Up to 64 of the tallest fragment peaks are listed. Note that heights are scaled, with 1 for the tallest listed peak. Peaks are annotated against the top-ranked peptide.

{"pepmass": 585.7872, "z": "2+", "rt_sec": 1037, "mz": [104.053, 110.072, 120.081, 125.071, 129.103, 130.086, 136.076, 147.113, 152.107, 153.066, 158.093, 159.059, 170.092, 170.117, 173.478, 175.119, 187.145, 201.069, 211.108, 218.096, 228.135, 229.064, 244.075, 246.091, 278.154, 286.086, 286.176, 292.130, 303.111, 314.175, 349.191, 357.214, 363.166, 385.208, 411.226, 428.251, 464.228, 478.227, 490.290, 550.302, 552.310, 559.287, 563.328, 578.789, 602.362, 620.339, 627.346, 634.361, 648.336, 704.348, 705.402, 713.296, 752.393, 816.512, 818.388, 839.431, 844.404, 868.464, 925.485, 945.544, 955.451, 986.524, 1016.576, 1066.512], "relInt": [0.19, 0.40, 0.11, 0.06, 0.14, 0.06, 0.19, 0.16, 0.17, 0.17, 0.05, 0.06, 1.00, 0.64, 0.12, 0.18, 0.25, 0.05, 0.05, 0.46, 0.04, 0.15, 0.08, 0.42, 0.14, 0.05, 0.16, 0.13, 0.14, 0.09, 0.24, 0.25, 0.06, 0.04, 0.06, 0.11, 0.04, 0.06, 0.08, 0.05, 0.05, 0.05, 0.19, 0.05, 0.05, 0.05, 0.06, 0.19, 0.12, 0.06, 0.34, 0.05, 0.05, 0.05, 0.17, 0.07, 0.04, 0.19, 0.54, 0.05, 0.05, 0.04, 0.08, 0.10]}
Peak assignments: 147.113 (y1), 278.154 (y2), 349.191 (y3), 563.328 (y4), 634.361 (y5), 705.402 (y6), 868.464 (y7), 925.485 (y8), 246.091 (b2), 303.111 (b3), 129.103 (y1-18), 130.086 (y1-17), 229.064 (b2-17), 286.086 (b3-17), 218.096 (a2), 292.130 (int. GYA), 357.214 (int. AAK[hydroxyisobutyryl]), 363.166 (int. GYAA), 428.251 (int. AAK[hydroxyisobutyryl]A), 104.053 (immonium M), 136.076 (immonium Y)
Ranking:
1. NMGYAAK[hydroxyisobutyryl]AMK 90%
Molecular formula: C50H83N13O15S2 | Theoretical neutral mass: 1169.5573 Da | Mass error: +2.2 ppm | Explained intensity: 45% | Backbone bonds with an ion: 8 of 9 | Measured neutral mass: 1169.560 Da | Stretches of unproven order: N1-M2

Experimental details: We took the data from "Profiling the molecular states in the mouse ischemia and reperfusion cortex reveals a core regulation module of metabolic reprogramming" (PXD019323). The sample material stems from Mus musculus. The enzyme used for digestion was trypsin. Peptides were fragmented with HCD and the spectra were recorded on Q Exactive Plus.